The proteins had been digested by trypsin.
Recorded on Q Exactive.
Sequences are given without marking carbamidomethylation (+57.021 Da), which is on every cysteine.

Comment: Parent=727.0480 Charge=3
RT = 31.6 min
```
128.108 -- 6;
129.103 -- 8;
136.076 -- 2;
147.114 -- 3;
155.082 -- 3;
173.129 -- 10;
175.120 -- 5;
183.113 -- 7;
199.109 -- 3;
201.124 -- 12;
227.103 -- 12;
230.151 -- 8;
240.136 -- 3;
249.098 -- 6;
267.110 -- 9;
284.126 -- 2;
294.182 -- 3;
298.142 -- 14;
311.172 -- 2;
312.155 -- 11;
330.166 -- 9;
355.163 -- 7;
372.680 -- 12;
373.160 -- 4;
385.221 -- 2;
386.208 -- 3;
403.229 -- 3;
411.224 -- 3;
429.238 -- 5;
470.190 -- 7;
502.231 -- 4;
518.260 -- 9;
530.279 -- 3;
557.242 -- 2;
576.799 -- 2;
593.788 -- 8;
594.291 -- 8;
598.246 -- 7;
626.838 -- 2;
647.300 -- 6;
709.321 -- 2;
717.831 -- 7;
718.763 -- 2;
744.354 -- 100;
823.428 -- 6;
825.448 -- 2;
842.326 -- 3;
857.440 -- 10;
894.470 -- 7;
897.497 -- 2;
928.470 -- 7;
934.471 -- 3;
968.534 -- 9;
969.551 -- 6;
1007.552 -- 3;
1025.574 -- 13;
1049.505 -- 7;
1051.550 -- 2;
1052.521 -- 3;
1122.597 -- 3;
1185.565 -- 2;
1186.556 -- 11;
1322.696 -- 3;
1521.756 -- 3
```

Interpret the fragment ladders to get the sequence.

Precursor record: m/z 727.0480 | charge 3+ | neutral mass 2178.122 Da.

With water plus a proton (19.018) as the starting point, the y ladder from the C-terminus reads:
y1 147.114: +128.096 = K
y3 403.229: +256.115 = maybe Q + Q
y4 518.260: +115.031 = D
y5 647.300: +129.040 = E
y6 744.354: +97.054 = P
y7 857.440: +113.086 = L/I
y8 928.470: +71.030 = A
y(n) 1521.756: +593.286 = a stretch of undetermined residues
What is left from the last y ion to MH+: 657.37 = a stretch of undetermined residues

From the N-terminus, the b series, with one proton (1.007) as its origin:
b2 201.124: +200.117 = a gap (could be L/I + S, or T + V, in either order)
b3 330.166: +129.042 = E
b4 429.238: +99.072 = V
b5 530.279: +101.041 = T
b(n) 897.497: +367.218 = a stretch of undetermined residues
b(n) 968.534: +71.037 = A
b(n) 1025.574: +57.040 = G
b(n) 1322.696: +297.122 = a stretch of undetermined residues

Joining the ladders at b 530.279 and y 1521.756: 128.10 = K
Joining the ladders at b 897.497 and y 1521.756: 239.12 = a stretch of undetermined residues
Joining the ladders at b 1025.574 and y 928.470: 226.09 = a gap (could be E + P, in either order)

Together the steps give <200.117>EVTK<239.12>AG<226.09>ALPED<256.115>K, with each open stretch written as its mass. L stands for leucine or isoleucine, which have the same mass.

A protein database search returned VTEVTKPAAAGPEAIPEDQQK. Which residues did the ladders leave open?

VT accounts for the 200.117 gap (calc. 200.116).
PAA accounts for the 239.12 gap (calc. 239.127).
PE accounts for the 226.09 gap (calc. 226.095).
QQ accounts for the 256.115 gap (calc. 256.117).
Calculated mass 2178.117 Da; observed 2178.122 Da.

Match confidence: 99%
Marked peaks: 147.114 is y1 +K, 403.229 is y3 +QQ, 518.260 is y4 +D, 647.300 is y5 +E, 744.354 is y6 +P, 372.680 is y6++, 857.440 is y7 +I, 928.470 is y8 +A, 1521.756 is y15, 201.124 is b2 +VT, 330.166 is b3 +E, 429.238 is b4 +V, 530.279 is b5 +T, 897.497 is b9, 968.534 is b10 +A, 1025.574 is b11 +G, 1122.597 is b12 +P, 1322.696 is b14 +EA, 129.103 is y1-H2O, 385.221 is y3-H2O, 386.208 is y3-NH3, 183.113 is b2-H2O, 312.155 is b3-H2O, 411.224 is b4-H2O, 1007.552 is b11-H2O, 173.129 is a2, 155.082 is internal GP, 199.109 is internal PE-CO, 227.103 is internal PE, 230.151 is internal TK, 240.136 is internal PAA, 284.126 is internal GPE, 298.142 is internal PEA, 311.172 is internal PAAA, 355.163 is internal AGPE, 470.190 is internal PEDQ, 598.246 is internal PEDQQ